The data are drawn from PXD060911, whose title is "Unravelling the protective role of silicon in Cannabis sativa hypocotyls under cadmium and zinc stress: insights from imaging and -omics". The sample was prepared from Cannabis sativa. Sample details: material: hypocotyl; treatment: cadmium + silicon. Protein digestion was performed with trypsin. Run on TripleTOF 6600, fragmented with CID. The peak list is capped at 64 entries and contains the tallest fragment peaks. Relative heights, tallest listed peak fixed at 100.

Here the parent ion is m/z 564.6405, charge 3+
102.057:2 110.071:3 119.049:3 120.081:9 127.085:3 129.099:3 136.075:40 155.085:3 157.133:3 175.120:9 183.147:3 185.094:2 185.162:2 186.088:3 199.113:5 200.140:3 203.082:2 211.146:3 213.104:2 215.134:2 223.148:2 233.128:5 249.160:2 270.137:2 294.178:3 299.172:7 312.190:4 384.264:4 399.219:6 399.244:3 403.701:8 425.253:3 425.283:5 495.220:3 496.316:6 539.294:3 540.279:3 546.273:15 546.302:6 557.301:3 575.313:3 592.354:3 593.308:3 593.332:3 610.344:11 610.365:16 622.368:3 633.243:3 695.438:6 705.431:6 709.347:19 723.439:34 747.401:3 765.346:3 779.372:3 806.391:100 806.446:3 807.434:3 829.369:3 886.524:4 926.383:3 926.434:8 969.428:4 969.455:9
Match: TPLLANIYPYFSHR [very strong]
Mods: none; Elemental formula: C81H118N20O20; Precursor mass error: +9.8 ppm; Matched intensity: 69%; Observed mass: 1690.900 Da
Fragment assignments: 110.071 -> imm(H) | 120.081 -> imm(F) | 136.075 -> imm(Y) | 175.120 -> y1 | 186.088 -> int. AN | 211.146 -> int. PL | 294.178 -> b3-H2O | 299.172 -> int. LAN | 312.190 -> b3 | 403.701 -> y6++ | 425.283 -> b4 | 496.316 -> b5 | 546.273 -> y4 | 592.354 -> b6-H2O | 593.332 -> b6-NH3 | 610.365 -> b6 | 705.431 -> b7-H2O | 709.347 -> y5 | 723.439 -> b7 | 747.401 -> y12++ | 806.391 -> y6 | 969.455 -> y7